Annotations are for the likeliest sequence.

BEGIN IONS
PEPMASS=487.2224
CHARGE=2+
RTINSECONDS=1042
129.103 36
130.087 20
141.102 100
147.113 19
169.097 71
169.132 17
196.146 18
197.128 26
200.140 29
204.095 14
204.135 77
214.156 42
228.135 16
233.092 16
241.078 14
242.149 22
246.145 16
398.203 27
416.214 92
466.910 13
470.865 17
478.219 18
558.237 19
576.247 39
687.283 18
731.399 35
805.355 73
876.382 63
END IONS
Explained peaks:
* 147.113 = y1
* 204.135 = y2
* 416.214 = y4
* 576.247 = y5
* 805.355 = y7
* 876.382 = y8
* 169.097 = b2
* 398.203 = b4
* 558.237 = b5
* 129.103 = y1-H2O
* 130.087 = y1-NH3
* 687.283 = y6-NH3
* 141.102 = a2
* 242.149 = a3
* 478.219 = precursor-H2O 2+
Peptide call: PATQC(cam)PDGK
Estimated confidence: 99%
Formula: C39H64N12O15S
Theoretical neutral mass: 972.4335 Da
Precursor mass error: -3.3 ppm
Matched intensity: 72%
Backbone bonds with an ion: 6 of 8
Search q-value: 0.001
Precursor neutral mass: 972.430 Da
Specificity: one end was not made by the enzyme
Order taken from the database: T3-Q4, P6-D7

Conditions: The analysed material came from Homo sapiens. The proteins underwent trypsin digestion. Instrument = Orbitrap Exploris 480; fragmentation = HCD.